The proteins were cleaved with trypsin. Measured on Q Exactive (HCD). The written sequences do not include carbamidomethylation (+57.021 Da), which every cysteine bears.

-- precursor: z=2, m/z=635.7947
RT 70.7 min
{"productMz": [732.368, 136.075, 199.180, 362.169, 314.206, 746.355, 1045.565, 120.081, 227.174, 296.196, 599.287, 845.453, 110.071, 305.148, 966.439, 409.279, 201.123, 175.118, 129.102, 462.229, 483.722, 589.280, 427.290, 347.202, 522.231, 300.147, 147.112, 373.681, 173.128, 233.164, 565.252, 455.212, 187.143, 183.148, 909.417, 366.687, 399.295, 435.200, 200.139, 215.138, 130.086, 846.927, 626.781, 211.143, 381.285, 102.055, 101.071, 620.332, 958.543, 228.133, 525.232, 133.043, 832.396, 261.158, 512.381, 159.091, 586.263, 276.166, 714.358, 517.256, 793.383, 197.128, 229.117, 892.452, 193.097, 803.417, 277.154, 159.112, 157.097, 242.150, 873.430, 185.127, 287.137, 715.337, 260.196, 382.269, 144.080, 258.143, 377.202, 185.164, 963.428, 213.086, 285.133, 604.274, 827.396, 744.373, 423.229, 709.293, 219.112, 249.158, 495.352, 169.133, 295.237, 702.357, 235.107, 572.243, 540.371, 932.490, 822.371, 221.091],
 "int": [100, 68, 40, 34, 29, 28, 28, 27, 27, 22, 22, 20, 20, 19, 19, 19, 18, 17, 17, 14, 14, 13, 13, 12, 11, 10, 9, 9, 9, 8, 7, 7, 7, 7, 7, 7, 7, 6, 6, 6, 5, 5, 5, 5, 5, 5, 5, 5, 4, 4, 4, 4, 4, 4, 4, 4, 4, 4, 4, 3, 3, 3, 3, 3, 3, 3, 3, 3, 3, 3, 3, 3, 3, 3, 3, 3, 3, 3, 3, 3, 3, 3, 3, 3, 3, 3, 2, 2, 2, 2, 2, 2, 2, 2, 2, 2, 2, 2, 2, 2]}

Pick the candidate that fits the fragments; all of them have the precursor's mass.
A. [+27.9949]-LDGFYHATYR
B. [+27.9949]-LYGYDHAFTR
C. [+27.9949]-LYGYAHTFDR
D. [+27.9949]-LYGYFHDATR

D.

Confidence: 85%
Peak labels:
H immonium: 110.071
F immonium: 120.081
Y immonium: 136.075
y1: 175.118
y2: 276.166
a2: 277.154
b2-H2O: 287.137
y5²⁺: 300.147
b2: 305.148
y3: 347.202
b3: 362.169
y6²⁺: 373.681
y7²⁺: 455.212
y4: 462.229
y8²⁺: 483.722
b4: 525.232
y9²⁺: 565.252
y5: 599.287
y6: 746.355
y7: 909.417
y8: 966.439